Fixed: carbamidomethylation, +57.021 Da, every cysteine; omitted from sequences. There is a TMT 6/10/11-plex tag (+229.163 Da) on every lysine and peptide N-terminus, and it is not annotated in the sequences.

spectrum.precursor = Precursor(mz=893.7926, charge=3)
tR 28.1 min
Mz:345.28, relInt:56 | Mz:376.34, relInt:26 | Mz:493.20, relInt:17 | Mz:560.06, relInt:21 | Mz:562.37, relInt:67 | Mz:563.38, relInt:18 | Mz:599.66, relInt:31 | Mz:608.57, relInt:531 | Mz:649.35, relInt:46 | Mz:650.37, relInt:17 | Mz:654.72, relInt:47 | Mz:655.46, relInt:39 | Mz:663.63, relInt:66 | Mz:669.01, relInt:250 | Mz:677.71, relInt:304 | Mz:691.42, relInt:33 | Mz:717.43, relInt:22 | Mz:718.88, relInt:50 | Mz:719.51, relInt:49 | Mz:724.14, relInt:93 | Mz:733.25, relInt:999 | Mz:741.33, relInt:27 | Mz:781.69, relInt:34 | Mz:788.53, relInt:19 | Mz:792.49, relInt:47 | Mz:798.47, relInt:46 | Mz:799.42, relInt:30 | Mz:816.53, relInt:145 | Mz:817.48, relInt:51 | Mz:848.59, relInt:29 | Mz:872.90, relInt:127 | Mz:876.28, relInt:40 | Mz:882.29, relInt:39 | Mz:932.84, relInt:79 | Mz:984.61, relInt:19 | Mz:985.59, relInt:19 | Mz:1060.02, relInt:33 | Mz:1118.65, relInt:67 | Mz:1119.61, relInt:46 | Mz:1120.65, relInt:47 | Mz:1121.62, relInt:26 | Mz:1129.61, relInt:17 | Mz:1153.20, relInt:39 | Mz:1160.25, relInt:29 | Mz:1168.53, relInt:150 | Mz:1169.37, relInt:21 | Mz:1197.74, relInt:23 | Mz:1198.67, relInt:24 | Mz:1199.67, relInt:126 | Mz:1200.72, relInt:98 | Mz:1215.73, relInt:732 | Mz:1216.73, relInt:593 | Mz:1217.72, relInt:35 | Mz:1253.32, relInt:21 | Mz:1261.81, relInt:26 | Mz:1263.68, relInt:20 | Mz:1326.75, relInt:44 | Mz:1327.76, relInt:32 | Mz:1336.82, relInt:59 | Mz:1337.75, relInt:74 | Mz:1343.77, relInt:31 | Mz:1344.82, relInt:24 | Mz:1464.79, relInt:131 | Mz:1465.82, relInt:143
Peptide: DPSTSVPASGAHQPPQTTEGEK (near certain, 99%)
Formula: C108[13C]8H185N29[15N]2O41
Calculated mass: 2678.3553 Da
Precursor mass error: +0.2 ppm
Share of listed intensity explained: 76%
Cleavages seen: 12 of 21
Source protein: Serine/threonine-protein phosphatase 6 regulatory subunit 1 (PPP6R1, Q9UPN7)
Protein positions: 824-845
Species: Homo sapiens
Fragment annotation:
- b1, 345.28
- y1, 376.34
- y3, 562.37
- y3 isotope, 563.38
- y9^2, 608.57
- b12^2, 669.01
- y4, 691.42
- b5, 717.43
- b13-H2O^2, 724.14
- b13^2, 733.25
- b14^2, 781.69
- y5, 792.49
- b6-H2O, 798.47
- b6-H2O isotope, 799.42
- b6, 816.53
- b6 isotope, 817.48
- y14^2, 848.59
- b8, 984.61
- y8, 1118.65
- y21^2, 1168.53
- y9-H2O, 1197.74
- y9-NH3, 1198.67
- b11, 1199.67
- b11 isotope, 1200.72
- y9, 1215.73
- y9 isotope, 1216.73
- y10-NH3, 1326.75
- y10-NH3 isotope, 1327.76
- b12, 1336.82
- y10, 1343.77
- y10 isotope, 1344.82
- b13, 1464.79
- b13 isotope, 1465.82

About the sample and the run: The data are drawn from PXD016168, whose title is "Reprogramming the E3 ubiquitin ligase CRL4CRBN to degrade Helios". Species of origin: Homo sapiens. The sample: run type: fraction series; strain: Jurkat; material: cells; health: T-cell acute lymphoblastic leukemia cell line; time: 4 hours; tmt channels: vehicle (DMSO) x3, ALV1 1 µM, ALV2 1 µM; fraction: 12. enzyme=trypsin. Instrument = Orbitrap Fusion Lumos; fragmentation = CID. Fragments were measured at unit resolution, so match them within 0.5 m/z.